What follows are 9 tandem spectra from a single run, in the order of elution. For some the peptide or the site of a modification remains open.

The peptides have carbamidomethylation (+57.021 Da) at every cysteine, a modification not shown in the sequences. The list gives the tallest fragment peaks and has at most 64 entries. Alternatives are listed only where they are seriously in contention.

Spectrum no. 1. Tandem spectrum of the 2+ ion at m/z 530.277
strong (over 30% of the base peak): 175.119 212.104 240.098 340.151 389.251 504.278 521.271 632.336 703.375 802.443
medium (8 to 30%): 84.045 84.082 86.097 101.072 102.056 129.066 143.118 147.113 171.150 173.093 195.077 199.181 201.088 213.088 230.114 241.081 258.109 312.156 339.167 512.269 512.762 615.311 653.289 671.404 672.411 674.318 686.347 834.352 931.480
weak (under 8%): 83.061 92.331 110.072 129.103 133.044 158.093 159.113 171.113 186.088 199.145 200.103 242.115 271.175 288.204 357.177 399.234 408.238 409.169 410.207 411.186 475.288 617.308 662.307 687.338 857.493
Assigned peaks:
mz,ion
175.119,y1 +R
288.204,y2 +L
389.251,y3 +T
504.278,y4 +D
632.336,y5 +Q
703.375,y6 +A
802.443,y7 +V
931.480,y8 +E
258.109,b2 +QE
357.177,b3 +V
158.093,y1-NH3
271.175,y2-NH3
615.311,y5-NH3
686.347,y6-NH3
240.098,b2-H2O
241.081,b2-NH3
339.167,b3-H2O
340.151,b3-NH3
410.207,b4-H2O
411.186,b4-NH3
653.289,b6-H2O
101.072,a1
230.114,a2
521.271,precursor-H2O^2
143.118,int(VA-CO)
171.113,int(VA)
200.103,int(AQ)
84.045,immonium E-H2O
86.097,immonium L/I
102.056,immonium E
First choice: QEVAQDTLR
Confidence in the match: almost certain, 99%
Modifications: none; Chemical formula: C43H74N14O17; Share of listed intensity explained: 72%; Protein: Torsin-1A-interacting protein 2 (Tor1aip2, Q8BYU6); Protein positions: 232-240; Neutral mass: 1058.539 Da; Order not shown by the fragments: none

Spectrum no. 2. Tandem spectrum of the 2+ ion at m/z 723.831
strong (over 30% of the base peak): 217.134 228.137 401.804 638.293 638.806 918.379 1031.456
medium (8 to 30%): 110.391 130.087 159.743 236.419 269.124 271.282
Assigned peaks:
mz,ion
918.379,y8
1031.456,y9 +L
638.293,y11^2 +PF
269.124,b3 +GNP
130.087,y1-NH3
First choice: GNPFLDSESHSEK
Confidence in the match: highly likely, 90%
Modifications: none; Chemical formula: C61H91N17O24; Share of listed intensity explained: 54%; Protein: Monocyte differentiation antigen CD14 (Cd14, P10810); Protein positions: 322-334; Neutral mass: 1445.647 Da; Order not shown by the fragments: G1-N2, D6-K13

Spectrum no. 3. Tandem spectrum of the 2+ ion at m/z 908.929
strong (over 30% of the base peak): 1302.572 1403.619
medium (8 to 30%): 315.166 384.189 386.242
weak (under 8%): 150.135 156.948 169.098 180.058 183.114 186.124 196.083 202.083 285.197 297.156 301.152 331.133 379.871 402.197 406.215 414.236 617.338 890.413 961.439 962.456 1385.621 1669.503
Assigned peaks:
mz,ion
406.215,y3 +CVK
890.413,y7
961.439,y8 +A
1302.572,y11 +PED
1403.619,y12 +T
315.166,b3 +ISN
414.236,b4 +V
1385.621,y12-H2O
183.114,b2-H2O
297.156,b3-H2O
386.242,a4
202.083,int(SN)
301.152,int(SNV)
402.197,int(SNVT)
First choice: ISNVTPEDAGTYYCVK
Confidence in the match: highly likely, 90%
Modifications: only the fixed ones; Chemical formula: C79H121N19O28S; Share of listed intensity explained: 80%; Protein: Tyrosine-protein phosphatase non-receptor type substrate 1 (Ptpns1, Q2M4I8); Protein positions: 108-123; Neutral mass: 1815.843 Da; Order not shown by the fragments: I1-N3, P6-D8, G10-Y13, C14-K16

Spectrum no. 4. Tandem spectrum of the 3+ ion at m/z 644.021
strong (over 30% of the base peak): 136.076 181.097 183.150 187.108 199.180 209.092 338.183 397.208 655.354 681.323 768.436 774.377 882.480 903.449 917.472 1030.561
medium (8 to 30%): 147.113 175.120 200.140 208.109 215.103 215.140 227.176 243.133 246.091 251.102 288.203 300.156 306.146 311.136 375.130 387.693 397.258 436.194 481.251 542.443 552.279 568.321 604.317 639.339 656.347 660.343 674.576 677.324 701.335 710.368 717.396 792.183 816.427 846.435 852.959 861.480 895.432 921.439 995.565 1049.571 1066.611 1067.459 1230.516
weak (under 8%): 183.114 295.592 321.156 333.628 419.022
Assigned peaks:
mz,ion
147.113,y1 +K
397.258,y3 +HL
568.321,y5 +GN
655.354,y6 +S
768.436,y7 +L
882.480,y8 +N
995.565,y9 +L
1066.611,y10 +A
852.959,y16^2
1049.571,y10-NH3
208.109,b2-H2O
209.092,b2-NH3
306.146,b3-NH3
604.317,b6-H2O
717.396,b7-H2O
846.435,b8-H2O
917.472,b9-H2O
1030.561,b10-H2O
300.156,int(LAD)
397.208,int(PLAD)
639.339,int(PLADLE)
First choice: QPPLADLEALNLSGNHLK
Confidence in the match: almost certain, 99%
Modifications: none; Chemical formula: C85H140N24O27; Share of listed intensity explained: 38%; Protein: Trophoblast glycoprotein (Tpbg, Q9Z0L0); Protein positions: 114-131; Neutral mass: 1929.041 Da; Order not shown by the fragments: Q1-P2, P3-E8, G14-N15, H16-L17

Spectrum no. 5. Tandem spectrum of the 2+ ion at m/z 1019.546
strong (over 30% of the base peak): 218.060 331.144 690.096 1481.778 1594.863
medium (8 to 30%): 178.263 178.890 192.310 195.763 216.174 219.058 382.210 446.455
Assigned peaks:
mz,ion
1481.778,y14
1594.863,y15 +L
218.060,b2 +GC
331.144,b3 +L
First choice: GCLILSDELNHASLVLGAR
Confidence in the match: about even, 60%
Neutral mass: 2037.077 Da

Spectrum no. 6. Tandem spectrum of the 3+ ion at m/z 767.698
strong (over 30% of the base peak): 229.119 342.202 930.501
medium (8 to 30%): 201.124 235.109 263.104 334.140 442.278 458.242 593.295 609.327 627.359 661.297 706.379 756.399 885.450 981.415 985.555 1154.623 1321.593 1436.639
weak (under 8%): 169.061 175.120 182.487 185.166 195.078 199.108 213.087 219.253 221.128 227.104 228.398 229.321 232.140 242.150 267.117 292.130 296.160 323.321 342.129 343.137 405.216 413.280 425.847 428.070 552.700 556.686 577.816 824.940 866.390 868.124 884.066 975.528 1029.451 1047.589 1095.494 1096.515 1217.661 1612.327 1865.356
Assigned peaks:
mz,ion
175.120,y1 +R
232.140,y2 +G
442.278,y4 +PL
627.359,y6 +GQ
756.399,y7 +E
885.450,y8 +E
263.104,b2 +DF
334.140,b3 +A
235.109,a2
First choice: DFAVYGLETEYQEEGQPLGR
Confidence in the match: highly likely, 90%
Modifications: none; Chemical formula: C102H149N25O36; Share of listed intensity explained: 20%; Protein: SUN domain-containing protein 1 (Sun1, Q9D666); Protein positions: 841-860; Neutral mass: 2300.072 Da; Order not shown by the fragments: D1-F2, V4-Q12, G15-Q16, P17-L18

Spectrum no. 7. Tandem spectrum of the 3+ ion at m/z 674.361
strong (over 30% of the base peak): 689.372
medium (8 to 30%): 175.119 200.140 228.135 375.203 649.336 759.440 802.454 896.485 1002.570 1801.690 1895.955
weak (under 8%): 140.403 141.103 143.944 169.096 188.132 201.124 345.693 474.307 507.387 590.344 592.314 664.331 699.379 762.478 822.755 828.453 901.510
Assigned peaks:
mz,ion
175.119,y1 +R
592.314,y6
689.372,y7 +P
802.454,y8 +L
901.510,y9 +V
1002.570,y10 +T
228.135,b2 +NL
375.203,b3 +F
200.140,a2
141.103,int(PA-CO)
169.096,int(PA)
201.124,int(TV)
First choice: NLFLTGNQMTVLPAGAFAR
Confidence in the match: highly likely, 90%
Modifications: none; Chemical formula: C91H145N25O25S; Share of listed intensity explained: 62%; Protein: Trophoblast glycoprotein (Tpbg, Q9Z0L0); Protein positions: 95-113; Neutral mass: 2020.061 Da; Order not shown by the fragments: N1-L2, L4-M9, A14-A18

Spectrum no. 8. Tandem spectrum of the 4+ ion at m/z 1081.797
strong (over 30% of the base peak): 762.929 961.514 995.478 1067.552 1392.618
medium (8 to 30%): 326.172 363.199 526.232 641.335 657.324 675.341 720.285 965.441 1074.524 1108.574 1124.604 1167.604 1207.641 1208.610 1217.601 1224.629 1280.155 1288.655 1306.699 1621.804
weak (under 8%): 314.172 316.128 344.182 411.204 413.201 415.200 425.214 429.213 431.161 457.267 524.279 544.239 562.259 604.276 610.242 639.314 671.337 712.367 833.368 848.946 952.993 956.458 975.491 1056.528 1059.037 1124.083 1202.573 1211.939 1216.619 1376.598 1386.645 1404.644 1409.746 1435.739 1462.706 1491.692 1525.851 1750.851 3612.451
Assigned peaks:
mz,ion
363.199,y3 +TSR
762.929,y14^2
848.946,y16^2 +GD
961.514,y18^2 +PQ
641.335,y18^3
1067.552,y20^2 +PD
1124.083,y21^2 +I
1167.604,y22^2 +S
1224.629,y23^2 +N
1288.655,y24^2 +Q
344.182,b3 +ITE
457.267,b4 +L
675.341,b6 +SM
952.993,y18-NH3^2
1059.037,y20-NH3^2
1280.155,y24-NH3^2
326.172,b3-H2O
657.324,b6-H2O
956.458,b9-H2O
1376.598,b12-H2O
413.201,int(SIPD)
431.161,int(MPSD)
720.285,int(PSDQYE)
First choice: ITELSMPSDQYELQLQNSIPDPQGDPARPVAILTQDTSR
Confidence in the match: highly likely, 90%
Modifications: none; Chemical formula: C185H299N51O66S; Share of listed intensity explained: 56%; Protein: Nuclear pore membrane glycoprotein 210 (Nup210, Q9QY81); Protein positions: 271-309; Neutral mass: 4323.159 Da; Order not shown by the fragments: I1-E3, S5-M6, P7-L15, P20-D21, P22-Q23, G24-D25, P26-D36, T37-R39

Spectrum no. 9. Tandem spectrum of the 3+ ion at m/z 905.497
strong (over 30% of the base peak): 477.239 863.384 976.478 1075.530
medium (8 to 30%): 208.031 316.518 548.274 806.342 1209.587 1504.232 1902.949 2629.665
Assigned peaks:
mz,ion
477.239,y4
548.274,y5 +A
863.384,y8 +GEE
976.478,y9 +L
1075.530,y10 +V
First choice: DTLQLLLLYQDPLLVLGEEATNSR
Confidence in the match: about even, 60%
Neutral mass: 2713.469 Da

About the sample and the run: Organism of origin: Mus musculus. The sample: strain: RENCA; tumor type: renal cancer; extract: membrane-enriched fraction. Proteins were cut into peptides with trypsin. Mass spectrometer Q Exactive, fragmentation HCD.